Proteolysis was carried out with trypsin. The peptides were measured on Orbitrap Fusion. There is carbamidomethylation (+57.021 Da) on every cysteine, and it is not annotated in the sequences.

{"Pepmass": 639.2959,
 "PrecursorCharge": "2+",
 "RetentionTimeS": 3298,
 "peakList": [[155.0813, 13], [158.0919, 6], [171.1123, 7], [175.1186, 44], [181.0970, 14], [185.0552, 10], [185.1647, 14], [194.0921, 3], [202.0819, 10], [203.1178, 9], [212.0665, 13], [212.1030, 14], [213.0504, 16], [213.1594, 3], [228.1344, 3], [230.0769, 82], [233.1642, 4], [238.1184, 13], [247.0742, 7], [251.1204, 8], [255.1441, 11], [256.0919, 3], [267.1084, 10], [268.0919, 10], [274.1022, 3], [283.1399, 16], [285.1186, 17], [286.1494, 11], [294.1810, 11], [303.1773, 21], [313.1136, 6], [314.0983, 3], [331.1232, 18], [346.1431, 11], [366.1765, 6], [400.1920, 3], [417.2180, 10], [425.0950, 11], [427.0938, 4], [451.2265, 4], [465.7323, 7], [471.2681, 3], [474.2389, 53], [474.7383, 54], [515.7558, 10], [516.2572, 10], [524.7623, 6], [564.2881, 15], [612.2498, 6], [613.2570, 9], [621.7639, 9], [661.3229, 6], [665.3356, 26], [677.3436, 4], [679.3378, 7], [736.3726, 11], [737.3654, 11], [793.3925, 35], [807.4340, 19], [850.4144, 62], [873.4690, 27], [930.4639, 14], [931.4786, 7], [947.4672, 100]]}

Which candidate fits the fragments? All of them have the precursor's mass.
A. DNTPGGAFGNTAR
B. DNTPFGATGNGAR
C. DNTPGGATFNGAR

C
Number of matched b and y ions: 11 for A, 9 for B and 14 for C.

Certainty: confident
Ion assignments:
175.1186 y1
303.1773 y3
417.2180 y4
564.2881 y5
665.3356 y6
736.3726 y7
793.3925 y8
850.4144 y9
947.4672 y10
474.2389 y10²⁺
524.7623 y11²⁺
230.0769 b2
331.1232 b3
613.2570 b7
158.0919 y1-NH3
286.1494 y3-NH3
400.1920 y4-NH3
515.7558 y11-H2O²⁺
212.0665 b2-H2O
213.0504 b2-NH3
313.1136 b3-H2O
314.0983 b3-NH3
202.0819 a2
155.0813 int. PG
212.1030 int. PGG
283.1399 int. PGGA
474.7383 y10²⁺+i
516.2572 y11-H2O²⁺+i